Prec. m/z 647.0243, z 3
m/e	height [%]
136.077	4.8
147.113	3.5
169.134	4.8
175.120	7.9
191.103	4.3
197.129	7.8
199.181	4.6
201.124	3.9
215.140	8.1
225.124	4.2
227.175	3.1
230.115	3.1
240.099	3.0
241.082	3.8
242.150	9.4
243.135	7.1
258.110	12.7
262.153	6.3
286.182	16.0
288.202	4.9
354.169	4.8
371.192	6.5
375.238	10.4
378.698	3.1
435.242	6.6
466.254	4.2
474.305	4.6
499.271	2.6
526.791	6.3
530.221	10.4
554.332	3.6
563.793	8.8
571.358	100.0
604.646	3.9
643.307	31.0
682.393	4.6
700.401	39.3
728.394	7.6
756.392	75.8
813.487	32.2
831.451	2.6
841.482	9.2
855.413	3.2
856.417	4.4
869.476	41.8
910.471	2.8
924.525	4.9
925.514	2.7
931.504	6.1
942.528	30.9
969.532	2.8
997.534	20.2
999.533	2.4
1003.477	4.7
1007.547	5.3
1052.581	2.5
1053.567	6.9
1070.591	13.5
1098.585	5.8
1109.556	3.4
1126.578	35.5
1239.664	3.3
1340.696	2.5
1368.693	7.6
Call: DREEILLQELEPVISR (0.99)
Modifications: none; Bond coverage: 12 of 15; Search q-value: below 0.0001; Protein: Torsin-2A (TOR2A, Q5JU69); Residues: 218-233
Ions assigned:
y1 +R	175.120
y2 +S	262.153
y3 +I	375.238
y4 +V	474.305
y5 +P	571.358
y5(2+)	286.182
y6 +E	700.401
y7 +L	813.487
y8 +E	942.528
y9 +Q	1070.591
b4	530.221
b5 +I	643.307
b6 +L	756.392
b6(2+)	378.698
b7 +L	869.476
b7(2+)	435.242
b8 +Q	997.534
b8(2+)	499.271
b9 +E	1126.578
b9(2+)	563.793
b10 +L	1239.664
y5-NH3	554.332
y6-H2O	682.393
y8-H2O	924.525
y9-H2O	1052.581
y9-NH3	1053.567
y9-H2O(2+)	526.791
b9-NH3	1109.556
a6	728.394
a7	841.482
a9	1098.585
internal PV-CO	169.134
internal PV	197.129
internal IL-CO	199.181
internal IS	201.124
internal EI-CO	215.140
internal EI-H2O	225.124
internal IL	227.175
internal QE-CO	230.115
internal QE-H2O	240.099
internal LQ	242.150
internal EI	243.135
internal QE	258.110
internal LQE	371.192

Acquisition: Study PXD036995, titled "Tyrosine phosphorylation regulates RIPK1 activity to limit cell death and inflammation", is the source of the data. This one is from Homo sapiens. Sample conditions: strain: HEK293T; material: cells; genotype: overexpression of Flag-tagged human RIPK1; treatment: anti-Flag pull-down of Flag-RIPK1; extract: anti-Flag immunoprecipitate, in-gel tryptic digest. The enzyme used for digestion was trypsin. Instrument used: Orbitrap Fusion. Fragmentation used: HCD.